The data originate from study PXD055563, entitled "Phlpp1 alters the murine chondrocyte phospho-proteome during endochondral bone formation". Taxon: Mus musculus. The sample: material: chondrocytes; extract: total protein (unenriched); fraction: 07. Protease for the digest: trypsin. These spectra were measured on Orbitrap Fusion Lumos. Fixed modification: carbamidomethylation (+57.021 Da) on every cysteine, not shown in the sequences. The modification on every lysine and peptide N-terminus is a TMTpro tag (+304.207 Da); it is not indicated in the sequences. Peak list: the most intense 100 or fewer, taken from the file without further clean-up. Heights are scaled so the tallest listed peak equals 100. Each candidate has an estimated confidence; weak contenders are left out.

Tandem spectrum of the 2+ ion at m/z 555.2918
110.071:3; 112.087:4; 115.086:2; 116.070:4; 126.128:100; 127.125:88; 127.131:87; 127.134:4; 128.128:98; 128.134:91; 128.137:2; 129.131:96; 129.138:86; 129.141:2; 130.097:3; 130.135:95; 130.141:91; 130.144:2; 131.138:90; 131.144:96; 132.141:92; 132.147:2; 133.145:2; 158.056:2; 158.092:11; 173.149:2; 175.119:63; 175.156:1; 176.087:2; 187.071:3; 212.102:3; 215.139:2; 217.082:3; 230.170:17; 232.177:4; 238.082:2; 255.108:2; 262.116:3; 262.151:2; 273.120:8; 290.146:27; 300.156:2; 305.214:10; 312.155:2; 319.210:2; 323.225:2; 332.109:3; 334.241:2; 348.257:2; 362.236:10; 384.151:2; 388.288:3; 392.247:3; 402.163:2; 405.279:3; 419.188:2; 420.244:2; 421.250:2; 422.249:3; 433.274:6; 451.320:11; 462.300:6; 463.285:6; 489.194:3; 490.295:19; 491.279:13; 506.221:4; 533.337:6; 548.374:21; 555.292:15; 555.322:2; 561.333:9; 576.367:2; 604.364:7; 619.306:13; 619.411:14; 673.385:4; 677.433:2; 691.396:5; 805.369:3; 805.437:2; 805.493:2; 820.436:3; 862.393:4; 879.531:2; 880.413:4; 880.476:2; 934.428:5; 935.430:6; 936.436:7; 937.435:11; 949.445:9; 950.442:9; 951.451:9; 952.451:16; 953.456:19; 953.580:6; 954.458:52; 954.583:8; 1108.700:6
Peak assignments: 175.119: y1; 290.146: y2; 419.188: y3; 506.221: y4; 619.306: y5; 362.236: b1; 491.279: b2; 604.364: b3; 691.396: b4; 820.436: b5; 158.092: y1-17; 273.120: y2-17; 402.163: y3-17; 489.194: y4-17; 673.385: b4-18; 334.241: a1; 463.285: a2; 576.367: a3; 555.292: parent(2+); 332.109: int SED; 112.087: R-17 immonium; 305.214: tag ion; 126.128: reporter; 127.125: reporter; 127.131: reporter; 127.134: reporter; 128.128: reporter; 128.134: reporter; 128.137: reporter; 129.131: reporter; 129.138: reporter; 129.141: reporter; 130.135: reporter; 130.141: reporter; 130.144: reporter; 131.138: reporter; 131.144: reporter; 132.141: reporter; 132.147: reporter; 133.145: reporter
Possible sequences:
#1 GELSEDR (99%)
Modifications: only the fixed ones
Chemical formula: C39[13C]7H77N11[15N]2O18
Monoisotopic mass: 1108.5685 Da
Error: +0.5 ppm
Source protein: Regulator of nonsense transcripts 2 (Upf2, A2AT37)
Position in protein: 388-394
Residues whose order the peaks leave open: none